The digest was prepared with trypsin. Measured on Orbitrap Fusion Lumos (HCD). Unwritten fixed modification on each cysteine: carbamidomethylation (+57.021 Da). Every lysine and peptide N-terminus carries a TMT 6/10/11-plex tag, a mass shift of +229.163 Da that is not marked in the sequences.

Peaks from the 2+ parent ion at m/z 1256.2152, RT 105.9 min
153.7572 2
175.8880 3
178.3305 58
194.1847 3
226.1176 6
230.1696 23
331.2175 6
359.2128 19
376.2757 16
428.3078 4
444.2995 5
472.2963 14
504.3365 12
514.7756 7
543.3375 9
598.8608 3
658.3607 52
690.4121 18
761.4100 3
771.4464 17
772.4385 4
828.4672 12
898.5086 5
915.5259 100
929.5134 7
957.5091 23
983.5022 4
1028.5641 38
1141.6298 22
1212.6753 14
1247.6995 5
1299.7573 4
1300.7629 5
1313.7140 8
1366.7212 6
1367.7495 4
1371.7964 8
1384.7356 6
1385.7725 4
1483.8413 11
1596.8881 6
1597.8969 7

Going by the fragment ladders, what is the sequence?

Precursor m/z 1256.2152 at 2+ works out to 2510.416 Da neutral mass.

y series, C-terminal residue first, counted from water plus a proton (19.018):
y1 376.2757: +357.2579 = K(+229.16)
y2 504.3365: +128.0608 = Q
y3 690.4121: +186.0756 = W
y5 915.5259: +225.1138 = a gap that fits P + Q (order open)
y(n) 1299.7573: +384.2314 = an open gap
The whole peptide (MH+) lies 1211.67 above the last y ion, matching an open gap

Here is the b series, read from the N-terminus and starting from a proton (1.007):
b1 359.2128: +358.2055 = E with the terminal +229.16
b2 472.2963: +113.0835 = L/I
b3 543.3375: +71.0412 = A
b4 658.3607: +115.0232 = D
b5 771.4464: +113.0857 = L/I
b6 828.4672: +57.0208 = G
b7 957.5091: +129.0419 = E
b9 1141.6298: +184.1207 = a gap that fits A + L/I (order open)
b10 1212.6753: +71.0455 = A
b11 1313.7140: +101.0387 = T
b12 1384.7356: +71.0216 = A
b14 1596.8881: +212.1525 = a gap that fits L/I + V (order open)

Together the steps give ELADLGE[184.1207]ATA[212.1525][225.1138]WQK, with each open stretch written as its mass. I and L are not distinguished.

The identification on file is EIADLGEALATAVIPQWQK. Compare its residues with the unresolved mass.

184.1207 Da is AL, whose residues add up to 184.121.
212.1525 Da is VI, whose residues add up to 212.152.
225.1138 Da is PQ, whose residues add up to 225.111.
The whole peptide comes to 2510.415 Da, against 2510.416 measured.

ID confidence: high, 99%
Annotated peaks:
| m/z | ion |
|---|---|
| 915.5259 | y5 |
| 658.3607 | b4 |
| 957.5091 | b7 |
| 230.1696 | intact tag |
| 1141.6298 | b9 |
| 359.2128 | b1 |
| 690.4121 | y3 |
| 771.4464 | b5 |
| 376.2757 | y1 |
| 472.2963 | b2 |
| 1212.6753 | b10 |
| 828.4672 | b6 |
| 504.3365 | y2 |
| 543.3375 | b3 |
| 1313.7140 | b11 |
| 1597.8969 | b14 iso1 |
| 929.5134 | a7 |
| 1596.8881 | b14 |
| 1384.7356 | b12 |
| 226.1176 | int PQ |
| 331.2175 | a1 |
| 1300.7629 | y9 iso1 |
| 444.2995 | a2 |
| 1247.6995 | parent-17^2 |
| 898.5086 | y5-17 |
| 1299.7573 | y9 |